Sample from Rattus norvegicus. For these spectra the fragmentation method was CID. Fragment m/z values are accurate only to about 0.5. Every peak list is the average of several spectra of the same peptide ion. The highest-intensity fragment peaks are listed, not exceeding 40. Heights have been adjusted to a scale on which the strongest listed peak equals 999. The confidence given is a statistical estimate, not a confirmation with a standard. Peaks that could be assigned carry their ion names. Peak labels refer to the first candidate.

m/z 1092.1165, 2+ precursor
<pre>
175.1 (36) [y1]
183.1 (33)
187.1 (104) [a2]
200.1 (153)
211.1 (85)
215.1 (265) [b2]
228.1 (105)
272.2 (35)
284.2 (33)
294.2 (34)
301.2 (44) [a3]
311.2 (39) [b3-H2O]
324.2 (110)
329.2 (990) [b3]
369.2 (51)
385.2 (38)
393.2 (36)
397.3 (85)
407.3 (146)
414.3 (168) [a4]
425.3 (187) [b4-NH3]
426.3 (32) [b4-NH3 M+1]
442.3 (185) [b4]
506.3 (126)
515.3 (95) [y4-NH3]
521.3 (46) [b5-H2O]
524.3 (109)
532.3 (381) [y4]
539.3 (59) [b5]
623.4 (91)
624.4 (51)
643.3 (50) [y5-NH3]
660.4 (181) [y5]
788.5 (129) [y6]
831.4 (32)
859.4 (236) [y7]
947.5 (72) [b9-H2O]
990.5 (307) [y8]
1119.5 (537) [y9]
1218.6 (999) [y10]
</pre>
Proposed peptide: TINIPLLTVVEMAQQPFLR 0.99
Molecular formula: C100H167N25O27S
Monoisotopic mass: 2182.2184 Da
Matched intensity: 79%
Cleavages seen: 12 of 18
Source protein: Lysosome membrane protein 2 (Scarb2, P27615)
Position in protein: 135-153
Stretches of unproven order: T1-I2, L6-V9, P16-L18